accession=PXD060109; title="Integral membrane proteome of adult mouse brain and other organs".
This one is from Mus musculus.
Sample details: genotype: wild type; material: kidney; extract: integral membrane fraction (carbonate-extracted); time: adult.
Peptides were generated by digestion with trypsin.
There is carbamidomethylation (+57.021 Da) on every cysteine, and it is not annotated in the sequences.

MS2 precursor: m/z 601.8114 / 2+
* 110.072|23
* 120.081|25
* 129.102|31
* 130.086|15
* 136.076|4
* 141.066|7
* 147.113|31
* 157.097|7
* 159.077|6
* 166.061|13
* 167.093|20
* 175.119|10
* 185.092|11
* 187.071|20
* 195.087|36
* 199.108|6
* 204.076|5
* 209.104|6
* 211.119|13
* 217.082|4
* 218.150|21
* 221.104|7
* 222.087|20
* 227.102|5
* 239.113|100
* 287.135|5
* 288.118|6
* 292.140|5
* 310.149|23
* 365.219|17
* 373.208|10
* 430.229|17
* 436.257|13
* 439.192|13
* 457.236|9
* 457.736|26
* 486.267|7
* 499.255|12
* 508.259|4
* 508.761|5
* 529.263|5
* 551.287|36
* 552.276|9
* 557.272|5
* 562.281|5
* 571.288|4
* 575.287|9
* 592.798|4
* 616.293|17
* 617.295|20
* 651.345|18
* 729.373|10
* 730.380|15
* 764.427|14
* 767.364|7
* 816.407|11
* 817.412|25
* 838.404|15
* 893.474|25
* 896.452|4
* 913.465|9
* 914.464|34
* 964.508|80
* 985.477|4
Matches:
* THAEISQAFAK [99%]
Chemical formula: C53H83N15O17
Calculated mass: 1201.6091 Da
Intensity explained: 56%
Bond coverage: 9 of 10
Protein: Solute carrier family 2, facilitated glucose transporter member 9 (Slc2a9, Q3T9X0)
Protein positions: 487-497
Taxon: Mus musculus
Measured neutral mass: 1201.608 Da
Order taken from the database: S6-Q7
Ions assigned: H immonium (110.072) | F immonium (120.081) | y1-H2O (129.102) | y1-NH3 (130.086) | y1 (147.113) | int(HA) (209.104) | a2 (211.119) | y2 (218.150) | b2-H2O (221.104) | b2 (239.113) | int(SQA) (287.135) | b3-H2O (292.140) | b3 (310.149) | y3 (365.219) | y4 (436.257) | b4 (439.192) | y10^2+ (551.287) | b5 (552.276) | parent-H2O^2+ (592.798) | y6 (651.345) | y7 (764.427) | b7 (767.364) | b8 (838.404) | y8 (893.474) | y9 (964.508) | b9 (985.477)
Probably co-isolated: ADTPSLGEGPEK [z=2] - b2 (187.071) | b3 (288.118) | y3 (373.208) | y4 (430.229) | y6 (616.293) | y7 (729.373) | y8 (816.407) | y9 (913.465)